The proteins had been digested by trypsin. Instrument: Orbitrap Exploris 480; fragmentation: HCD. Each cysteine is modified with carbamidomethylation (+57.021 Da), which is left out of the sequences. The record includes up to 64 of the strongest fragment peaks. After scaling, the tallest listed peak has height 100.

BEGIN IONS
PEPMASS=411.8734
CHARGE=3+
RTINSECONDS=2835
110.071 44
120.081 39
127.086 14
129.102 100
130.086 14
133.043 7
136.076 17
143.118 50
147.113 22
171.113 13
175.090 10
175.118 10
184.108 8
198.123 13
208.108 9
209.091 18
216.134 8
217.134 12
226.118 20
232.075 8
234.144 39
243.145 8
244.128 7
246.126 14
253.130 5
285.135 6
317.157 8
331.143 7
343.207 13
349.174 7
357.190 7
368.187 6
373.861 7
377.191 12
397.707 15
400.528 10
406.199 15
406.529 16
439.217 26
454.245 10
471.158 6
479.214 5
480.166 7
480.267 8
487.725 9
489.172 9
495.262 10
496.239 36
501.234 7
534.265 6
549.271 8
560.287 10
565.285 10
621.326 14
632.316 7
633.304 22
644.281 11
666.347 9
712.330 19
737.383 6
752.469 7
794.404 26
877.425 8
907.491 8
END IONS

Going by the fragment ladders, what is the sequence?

Precursor neutral mass is 1232.598 Da (m/z 411.8734, charge state 3+).

y ladder (C-terminus first), start = water + proton (19.018):
y1 147.113: +128.095 = K
y2 234.144: +87.031 = S
y3 349.174: +115.030 = a gap consistent with D
y4 496.239: +147.065 = F
y5 633.304: +137.065 = H
y7 877.425: +244.121 = a mass that would fit F + P, or L/I + M
Interval from the last y ion to the full peptide (MH+): 356.18 = a gap that this step does not resolve

b series read N-terminus first; origin at a proton (1.007):
b2 243.145: +242.138 = a mass that would fit E + L/I, or K + N
b3 357.190: +114.045 = N
b4 454.245: +97.055 = P

Joining the ladders at b 454.245 and y 633.304: 147.06 = F

The steps fix (242.138 Da)NPFHF(115.030 Da)SK, where a mass stands for residues that they leave open.

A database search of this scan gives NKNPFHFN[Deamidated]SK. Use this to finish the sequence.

242.138 = NK (calculated 242.138)
115.030 = N[Deamidated] (calculated 115.027)
Calculated mass 1232.594 Da; observed 1232.598 Da.

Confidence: 99%
Ion assignments:
m/z 147.113: y1 +K
m/z 234.144: y2 +S
m/z 349.174: y3 +N[Deamidated]
m/z 175.090: y3²⁺
m/z 496.239: y4 +F
m/z 633.304: y5 +H
m/z 317.157: y5²⁺
m/z 877.425: y7 +PF
m/z 439.217: y7²⁺
m/z 560.287: y9²⁺ +KN
m/z 373.861: y9³⁺
m/z 243.145: b2 +NK
m/z 357.190: b3 +N
m/z 454.245: b4 +P
m/z 129.102: y1-H2O
m/z 130.086: y1-NH3
m/z 216.134: y2-H2O
m/z 479.214: y4-NH3
m/z 487.725: y8-NH3²⁺
m/z 226.118: b2-NH3
m/z 406.199: p-NH3³⁺
m/z 110.071: immonium H
m/z 120.081: immonium F